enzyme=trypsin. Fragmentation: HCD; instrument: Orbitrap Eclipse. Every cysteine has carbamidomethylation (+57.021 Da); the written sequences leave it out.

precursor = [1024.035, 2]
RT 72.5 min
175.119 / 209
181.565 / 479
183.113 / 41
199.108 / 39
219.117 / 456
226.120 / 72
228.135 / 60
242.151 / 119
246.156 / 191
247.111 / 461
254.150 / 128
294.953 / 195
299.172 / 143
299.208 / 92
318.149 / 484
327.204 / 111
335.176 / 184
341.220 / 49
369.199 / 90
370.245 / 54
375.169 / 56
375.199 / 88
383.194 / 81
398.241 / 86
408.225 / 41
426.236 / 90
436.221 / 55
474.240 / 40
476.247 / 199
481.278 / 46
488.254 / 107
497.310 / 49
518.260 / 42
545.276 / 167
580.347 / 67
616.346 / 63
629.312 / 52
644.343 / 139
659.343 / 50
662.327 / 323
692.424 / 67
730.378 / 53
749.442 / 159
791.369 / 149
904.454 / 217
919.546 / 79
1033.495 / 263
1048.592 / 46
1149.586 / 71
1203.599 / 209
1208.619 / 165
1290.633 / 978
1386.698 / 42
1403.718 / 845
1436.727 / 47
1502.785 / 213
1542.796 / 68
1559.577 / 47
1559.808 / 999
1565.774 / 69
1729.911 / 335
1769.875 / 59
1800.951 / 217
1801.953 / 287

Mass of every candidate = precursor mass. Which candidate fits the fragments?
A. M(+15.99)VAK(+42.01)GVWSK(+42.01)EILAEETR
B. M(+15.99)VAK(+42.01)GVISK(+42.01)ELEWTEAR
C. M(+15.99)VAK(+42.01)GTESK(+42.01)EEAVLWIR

B

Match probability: 90%
Fragment annotation: 175.119 y1 | 246.156 y2 | 375.199 y3 | 476.247 y4 | 662.327 y5 | 791.369 y6 | 904.454 y7 | 1033.495 y8 | 1203.599 y9 | 1290.633 y10 | 1403.718 y11 | 1502.785 y12 | 1559.808 y13 | 1729.911 y14 | 1800.951 y15 | 247.111 b2 | 318.149 b3 | 488.254 b4 | 545.276 b5 | 644.343 b6 | 1386.698 y11-NH3 | 183.113 b2-CH4SO | 254.150 b3-CH4SO | 481.278 b5-CH4SO | 580.347 b6-CH4SO | 219.117 a2 | 616.346 a6 | 228.135 int K(+42.01)G | 242.151 int AK(+42.01) | 299.172 int AK(+42.01)G | 327.204 int K(+42.01)GV | 341.220 int VAK(+42.01) | 398.241 int VAK(+42.01)G | 1801.953 y15+i